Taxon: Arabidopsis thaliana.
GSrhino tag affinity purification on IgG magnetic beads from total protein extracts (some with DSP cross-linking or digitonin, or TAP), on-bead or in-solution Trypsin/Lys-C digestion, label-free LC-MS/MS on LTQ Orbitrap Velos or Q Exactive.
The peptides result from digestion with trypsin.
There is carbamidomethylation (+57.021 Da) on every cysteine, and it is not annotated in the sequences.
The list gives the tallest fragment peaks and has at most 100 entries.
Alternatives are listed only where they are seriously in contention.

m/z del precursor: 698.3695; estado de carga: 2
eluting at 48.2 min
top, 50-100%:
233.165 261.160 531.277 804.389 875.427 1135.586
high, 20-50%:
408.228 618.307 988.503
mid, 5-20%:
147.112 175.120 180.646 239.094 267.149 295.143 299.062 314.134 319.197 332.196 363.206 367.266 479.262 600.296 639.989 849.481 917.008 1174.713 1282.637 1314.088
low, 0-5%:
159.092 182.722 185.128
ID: IFFIAWSPDTAK
Match probability: 0.99
PTMs: none
Calculated mass: 1394.7234 Da
Error: +0.7 ppm
Share of listed intensity explained: 88%
Precursor neutral mass: 1394.724 Da
Peaks accounted for: 875.427 -> y8, 261.160 -> b2, 233.165 -> a2, 804.389 -> y7, 1135.586 -> y10, 531.277 -> y5, 408.228 -> b3, 988.503 -> y9, 618.307 -> y6, 295.143 -> internal FF, 332.196 -> internal FIA, 319.197 -> y3, 314.134 -> internal PDT, 1282.637 -> y11, 479.262 -> internal FFIA, 600.296 -> y6-H2O, 267.149 -> internal FF-CO, 147.112 -> y1, 159.092 -> immonium W, 185.128 -> internal IA